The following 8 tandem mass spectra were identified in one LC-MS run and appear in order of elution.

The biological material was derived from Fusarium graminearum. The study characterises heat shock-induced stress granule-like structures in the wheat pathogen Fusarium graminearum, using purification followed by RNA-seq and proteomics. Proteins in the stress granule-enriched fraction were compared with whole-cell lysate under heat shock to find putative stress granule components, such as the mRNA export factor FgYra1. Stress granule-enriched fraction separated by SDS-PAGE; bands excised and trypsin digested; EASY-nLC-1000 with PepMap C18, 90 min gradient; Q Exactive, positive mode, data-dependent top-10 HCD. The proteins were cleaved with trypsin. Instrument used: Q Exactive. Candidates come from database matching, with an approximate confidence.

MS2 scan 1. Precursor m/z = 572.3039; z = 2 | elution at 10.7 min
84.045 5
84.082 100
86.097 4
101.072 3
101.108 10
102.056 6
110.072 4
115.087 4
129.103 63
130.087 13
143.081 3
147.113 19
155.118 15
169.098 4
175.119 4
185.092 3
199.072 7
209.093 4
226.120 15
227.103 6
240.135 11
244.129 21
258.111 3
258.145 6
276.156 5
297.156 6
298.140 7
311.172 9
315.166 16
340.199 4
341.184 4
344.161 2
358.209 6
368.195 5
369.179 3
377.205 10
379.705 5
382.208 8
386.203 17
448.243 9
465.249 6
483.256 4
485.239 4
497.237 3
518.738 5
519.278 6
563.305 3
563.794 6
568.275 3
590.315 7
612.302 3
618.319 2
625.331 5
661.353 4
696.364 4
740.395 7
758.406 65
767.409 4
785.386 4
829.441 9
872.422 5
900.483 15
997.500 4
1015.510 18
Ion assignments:
m/z 147.113: y1
m/z 276.156: y2
m/z 377.205: y3
m/z 448.243: y4
m/z 519.278: y5
m/z 590.315: y6
m/z 661.353: y7
m/z 758.406: y8
m/z 379.705: y8(2+)
m/z 829.441: y9
m/z 900.483: y10
m/z 1015.510: y11
m/z 244.129: b2
m/z 315.166: b3
m/z 386.203: b4
m/z 483.256: b5
m/z 625.331: b7
m/z 696.364: b8
m/z 767.409: b9
m/z 997.500: b11
m/z 129.103: y1-18
m/z 130.087: y1-17
m/z 258.145: y2-18
m/z 740.395: y8-18
m/z 226.120: b2-18
m/z 227.103: b2-17
m/z 297.156: b3-18
m/z 298.140: b3-17
m/z 368.195: b4-18
m/z 369.179: b4-17
m/z 465.249: b5-18
m/z 101.108: a1
m/z 358.209: a4
m/z 563.305: precursor-18(2+)
m/z 563.794: precursor-17(2+)
m/z 115.087: int(AA-28)
m/z 143.081: int(AA)
m/z 169.098: int(AP)
m/z 240.135: int(AAP)
m/z 258.111: int(DAA)
m/z 311.172: int(AAPA)
m/z 382.208: int(PAAAA)
m/z 84.045: immonium E-18
m/z 84.082: immonium K-17
m/z 102.056: immonium E
Hits:
- KDAAPAAAATEK [0.99]

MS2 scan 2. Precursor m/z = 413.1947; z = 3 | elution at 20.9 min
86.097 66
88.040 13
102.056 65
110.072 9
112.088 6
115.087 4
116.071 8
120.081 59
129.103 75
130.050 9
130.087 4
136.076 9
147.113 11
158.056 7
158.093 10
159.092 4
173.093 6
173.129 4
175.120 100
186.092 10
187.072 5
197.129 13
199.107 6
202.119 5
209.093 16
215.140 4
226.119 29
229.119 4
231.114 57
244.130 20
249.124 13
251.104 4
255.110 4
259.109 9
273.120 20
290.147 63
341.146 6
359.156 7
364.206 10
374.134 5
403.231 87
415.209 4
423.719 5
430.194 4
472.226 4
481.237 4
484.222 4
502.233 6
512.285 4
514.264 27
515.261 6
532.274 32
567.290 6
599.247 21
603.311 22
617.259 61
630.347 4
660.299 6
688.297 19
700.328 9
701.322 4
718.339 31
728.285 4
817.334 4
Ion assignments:
m/z 175.120: y1
m/z 290.147: y2
m/z 403.231: y3
m/z 202.119: y3(2+)
m/z 532.274: y4
m/z 603.311: y5
m/z 718.339: y6
m/z 423.719: y7(2+)
m/z 481.237: y8(2+)
m/z 158.093: y1-17
m/z 273.120: y2-17
m/z 514.264: y4-18
m/z 700.328: y6-18
m/z 415.209: y7-17(2+)
m/z 472.226: y8-18(2+)
m/z 259.109: b2-18
m/z 374.134: b3-18
m/z 502.233: b4-18
m/z 617.259: b5-18
m/z 688.297: b6-18
m/z 817.334: b7-18
m/z 102.056: a1
m/z 249.124: a2
m/z 187.072: int(DA)
m/z 229.119: int(ID)
m/z 244.130: int(DK)
m/z 359.156: int(DKD)
m/z 430.194: int(DKDA)
m/z 86.097: immonium L/I
m/z 88.040: immonium D
m/z 112.088: immonium R-17
m/z 120.081: immonium F
Hits:
- EFDKDAEIDR [0.99]

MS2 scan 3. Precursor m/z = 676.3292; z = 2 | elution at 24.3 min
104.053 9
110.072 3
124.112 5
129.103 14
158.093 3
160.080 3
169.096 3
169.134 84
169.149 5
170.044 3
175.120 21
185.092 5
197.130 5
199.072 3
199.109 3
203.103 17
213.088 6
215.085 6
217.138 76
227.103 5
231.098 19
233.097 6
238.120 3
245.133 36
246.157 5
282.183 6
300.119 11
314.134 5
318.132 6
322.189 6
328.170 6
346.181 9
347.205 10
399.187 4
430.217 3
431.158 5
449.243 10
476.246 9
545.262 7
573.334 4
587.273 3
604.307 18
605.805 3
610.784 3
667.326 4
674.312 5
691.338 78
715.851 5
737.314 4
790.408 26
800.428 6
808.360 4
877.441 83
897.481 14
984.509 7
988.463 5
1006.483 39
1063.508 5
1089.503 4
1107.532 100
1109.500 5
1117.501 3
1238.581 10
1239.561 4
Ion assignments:
m/z 175.120: y1
m/z 246.157: y2
m/z 347.205: y3
m/z 476.246: y4
m/z 604.307: y5
m/z 691.338: y6
m/z 790.408: y7
m/z 877.441: y8
m/z 1006.483: y9
m/z 1107.532: y10
m/z 1238.581: y11
m/z 245.133: b2
m/z 346.181: b3
m/z 158.093: y1-17
m/z 674.312: y6-17
m/z 430.217: y8-18(2+)
m/z 545.262: y10-18(2+)
m/z 610.784: y11-18(2+)
m/z 328.170: b3-18
m/z 217.138: a2
m/z 667.326: precursor-18(2+)
m/z 203.103: int(TE-28)
m/z 213.088: int(TE-18)
m/z 215.085: int(MT-18)
m/z 231.098: int(TE)
m/z 233.097: int(MT)
m/z 300.119: int(TES-18)
m/z 318.132: int(TES)
m/z 104.053: immonium M
Hits:
- LMTESVSQETAR [0.99]

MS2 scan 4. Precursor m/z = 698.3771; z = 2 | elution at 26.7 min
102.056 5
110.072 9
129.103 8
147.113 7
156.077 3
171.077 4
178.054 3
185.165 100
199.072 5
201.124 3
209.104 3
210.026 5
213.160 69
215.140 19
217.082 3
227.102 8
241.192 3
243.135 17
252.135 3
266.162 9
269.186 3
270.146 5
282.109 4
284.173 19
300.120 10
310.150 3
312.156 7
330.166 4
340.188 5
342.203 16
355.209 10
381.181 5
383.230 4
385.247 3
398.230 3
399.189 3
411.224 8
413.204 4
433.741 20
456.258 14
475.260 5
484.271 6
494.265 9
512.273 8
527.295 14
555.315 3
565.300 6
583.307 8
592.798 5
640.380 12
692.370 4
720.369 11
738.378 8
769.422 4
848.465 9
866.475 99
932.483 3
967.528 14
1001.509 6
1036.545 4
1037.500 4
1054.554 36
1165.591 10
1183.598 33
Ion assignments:
m/z 147.113: y1
m/z 284.173: y2
m/z 355.209: y3
m/z 456.258: y4
m/z 527.295: y5
m/z 640.380: y6
m/z 769.422: y7
m/z 866.475: y8
m/z 433.741: y8(2+)
m/z 967.528: y9
m/z 1054.554: y10
m/z 1183.598: y11
m/z 213.160: b2
m/z 342.203: b3
m/z 129.103: y1-18
m/z 266.162: y2-18
m/z 848.465: y8-18
m/z 475.260: y9-18(2+)
m/z 1036.545: y10-18
m/z 1165.591: y11-18
m/z 411.224: b4-18
m/z 512.273: b5-18
m/z 185.165: a2
m/z 199.072: int(ES-18)
m/z 209.104: int(AH)
m/z 215.140: int(LE-28)
m/z 217.082: int(ES)
m/z 227.102: int(PE)
m/z 243.135: int(LE)
m/z 310.150: int(TAH)
m/z 312.156: int(LES-18)
m/z 330.166: int(LES)
m/z 340.188: int(PEL)
m/z 583.307: int(PELATA)
m/z 102.056: immonium E
m/z 110.072: immonium H
Hits:
- VLESTPELATAHK [0.99]

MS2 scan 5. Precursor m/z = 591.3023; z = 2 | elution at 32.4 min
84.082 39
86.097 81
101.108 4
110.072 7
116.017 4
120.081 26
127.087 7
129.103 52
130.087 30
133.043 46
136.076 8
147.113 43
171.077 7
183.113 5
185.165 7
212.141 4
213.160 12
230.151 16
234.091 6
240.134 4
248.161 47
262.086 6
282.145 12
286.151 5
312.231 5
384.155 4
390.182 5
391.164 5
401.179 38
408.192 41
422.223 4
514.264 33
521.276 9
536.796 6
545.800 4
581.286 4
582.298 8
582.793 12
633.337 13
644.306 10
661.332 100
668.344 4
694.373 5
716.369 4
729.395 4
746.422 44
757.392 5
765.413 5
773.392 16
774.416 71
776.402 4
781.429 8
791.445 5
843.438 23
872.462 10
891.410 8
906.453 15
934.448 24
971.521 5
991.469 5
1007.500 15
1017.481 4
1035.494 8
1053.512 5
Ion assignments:
m/z 147.113: y1
m/z 248.161: y2
m/z 408.192: y3
m/z 521.276: y4
m/z 668.344: y5
m/z 781.429: y6
m/z 286.151: b2
m/z 401.179: b3
m/z 514.264: b4
m/z 661.332: b5
m/z 774.416: b6
m/z 934.448: b7
m/z 1035.494: b8
m/z 129.103: y1-18
m/z 130.087: y1-17
m/z 230.151: y2-18
m/z 390.182: y3-18
m/z 391.164: y3-17
m/z 384.155: b3-17
m/z 644.306: b5-17
m/z 757.392: b6-17
m/z 1017.481: b8-18
m/z 633.337: a5
m/z 746.422: a6
m/z 906.453: a7
m/z 1007.500: a8
m/z 582.298: precursor-18(2+)
m/z 582.793: precursor-17(2+)
m/z 234.091: int(C(+57.02)T-28)
m/z 262.086: int(C(+57.02)T)
m/z 84.082: immonium K-17
m/z 86.097: immonium L/I
m/z 101.108: immonium K
m/z 120.081: immonium F
m/z 133.043: immonium C(cam)
Hits:
- REDLFIC(+57.02)TK [0.99]
Another precursor seems to contribute: AMGIHAIAIDGGEEKEK, charge 3, m/z 590.30; its peaks: b6 581.286, b7 694.373, b8 765.413, y8 891.410

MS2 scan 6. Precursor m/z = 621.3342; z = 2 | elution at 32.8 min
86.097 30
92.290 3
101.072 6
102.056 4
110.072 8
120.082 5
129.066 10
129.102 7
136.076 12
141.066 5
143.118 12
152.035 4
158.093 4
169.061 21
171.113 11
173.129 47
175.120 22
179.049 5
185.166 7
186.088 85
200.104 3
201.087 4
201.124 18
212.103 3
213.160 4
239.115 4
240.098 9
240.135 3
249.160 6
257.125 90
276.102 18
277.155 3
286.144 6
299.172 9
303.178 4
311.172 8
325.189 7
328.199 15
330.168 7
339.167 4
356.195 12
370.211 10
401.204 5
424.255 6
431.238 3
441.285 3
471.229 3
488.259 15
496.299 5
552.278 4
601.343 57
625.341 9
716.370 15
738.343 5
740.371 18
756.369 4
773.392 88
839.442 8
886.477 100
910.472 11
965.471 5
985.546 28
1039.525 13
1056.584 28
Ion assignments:
m/z 175.120: y1
m/z 303.178: y2
m/z 431.238: y3
m/z 488.259: y4
m/z 601.343: y5
m/z 716.370: y6
m/z 773.392: y7
m/z 886.477: y8
m/z 985.546: y9
m/z 1056.584: y10
m/z 186.088: b2
m/z 257.125: b3
m/z 356.195: b4
m/z 471.229: y4-17
m/z 756.369: y7-17
m/z 169.061: b2-17
m/z 239.115: b3-18
m/z 240.098: b3-17
m/z 339.167: b4-17
m/z 158.093: a2
m/z 328.199: a4
m/z 143.118: int(AV-28)
m/z 171.113: int(AV)
m/z 185.166: int(VL-28)
m/z 200.104: int(QA)
m/z 213.160: int(VL)
m/z 299.172: int(QAV)
m/z 86.097: immonium L/I
m/z 101.072: immonium Q
Hits:
- GQAVLGDLGQQR [0.99]

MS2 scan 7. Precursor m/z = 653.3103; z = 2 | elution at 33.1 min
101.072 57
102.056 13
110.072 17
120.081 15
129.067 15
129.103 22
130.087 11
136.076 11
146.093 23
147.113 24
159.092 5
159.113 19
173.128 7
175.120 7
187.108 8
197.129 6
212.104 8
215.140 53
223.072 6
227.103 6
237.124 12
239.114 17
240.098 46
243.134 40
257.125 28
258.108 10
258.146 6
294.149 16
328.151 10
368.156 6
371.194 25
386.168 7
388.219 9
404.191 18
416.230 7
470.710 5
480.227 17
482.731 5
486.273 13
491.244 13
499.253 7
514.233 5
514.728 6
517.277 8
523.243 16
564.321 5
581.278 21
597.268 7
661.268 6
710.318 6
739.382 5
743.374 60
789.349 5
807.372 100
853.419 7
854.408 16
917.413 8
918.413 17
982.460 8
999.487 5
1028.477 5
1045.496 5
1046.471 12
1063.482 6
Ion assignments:
m/z 147.113: y1
m/z 294.149: y2
m/z 480.227: y3
m/z 581.278: y4
m/z 710.318: y5
m/z 807.372: y6
m/z 404.191: y6(2+)
m/z 1063.482: y8
m/z 243.134: b2
m/z 371.194: b3
m/z 499.253: b4
m/z 129.103: y1-18
m/z 130.087: y1-17
m/z 416.230: y3-64
m/z 517.277: y4-64
m/z 743.374: y6-64
m/z 917.413: y7-18
m/z 918.413: y7-17
m/z 999.487: y8-64
m/z 1046.471: y8-17
m/z 523.243: y8-18(2+)
m/z 215.140: a2
m/z 227.103: int(PE)
m/z 240.098: int(EQ-18)
m/z 257.125: int(QQ)
m/z 258.108: int(EQ)
m/z 328.151: int(PET)
m/z 368.156: int(EQQ-18)
m/z 386.168: int(EQQ)
m/z 514.233: int(PETW)
m/z 661.268: int(PETWM(+15.99))
m/z 101.072: immonium Q
m/z 102.056: immonium E
m/z 159.092: immonium W
Hits:
- IEQQPETWM(+15.99)K [0.99]

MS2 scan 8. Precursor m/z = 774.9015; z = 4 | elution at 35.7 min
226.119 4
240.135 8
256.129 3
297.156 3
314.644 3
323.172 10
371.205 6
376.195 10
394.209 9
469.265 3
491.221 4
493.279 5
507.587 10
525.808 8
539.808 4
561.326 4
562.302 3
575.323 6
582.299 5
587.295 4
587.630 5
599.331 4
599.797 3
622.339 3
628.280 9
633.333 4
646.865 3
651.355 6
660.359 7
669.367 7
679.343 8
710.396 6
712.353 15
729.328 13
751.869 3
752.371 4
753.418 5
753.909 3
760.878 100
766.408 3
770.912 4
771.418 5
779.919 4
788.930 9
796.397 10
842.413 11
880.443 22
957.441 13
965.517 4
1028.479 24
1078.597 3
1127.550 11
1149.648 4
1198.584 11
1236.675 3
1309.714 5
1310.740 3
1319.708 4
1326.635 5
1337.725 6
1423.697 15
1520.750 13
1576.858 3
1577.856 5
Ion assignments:
m/z 376.195: y3
m/z 491.221: y4
m/z 628.280: y5
m/z 314.644: y5(2+)
m/z 729.328: y6
m/z 842.413: y7
m/z 957.441: y8
m/z 1028.479: y9
m/z 1127.550: y10
m/z 1198.584: y11
m/z 599.797: y11(2+)
m/z 1326.635: y12
m/z 1423.697: y13
m/z 712.353: y13(2+)
m/z 1520.750: y14
m/z 760.878: y14(2+)
m/z 507.587: y14(3+)
m/z 796.397: y15(2+)
m/z 880.443: y17(2+)
m/z 587.295: y17(3+)
m/z 371.205: b3
m/z 582.299: b5
m/z 710.396: b6
m/z 965.517: b9
m/z 1078.597: b10
m/z 539.808: b10(2+)
m/z 1149.648: b11
m/z 575.323: b11(2+)
m/z 1236.675: b12
m/z 1337.725: b13
m/z 669.367: b13(2+)
m/z 1576.858: b16
m/z 788.930: b16(2+)
m/z 751.869: y14-18(2+)
m/z 752.371: y14-17(2+)
m/z 226.119: b4-17(2+)
m/z 1319.708: b13-18
m/z 660.359: b13-18(2+)
m/z 779.919: b16-18(2+)
m/z 240.135: int(PAA)
m/z 256.129: int(PSA)
m/z 297.156: int(PQA)
m/z 323.172: int(PPQ)
m/z 394.209: int(APPQ)
m/z 493.279: int(PPQAV)
m/z 562.302: int(PAAPPQ)
m/z 587.630: y17(3+)+i
m/z 1577.856: b16+i
Hits:
- VDRPNKPSALASTPAAPPQAVADITHDNSR [0.99]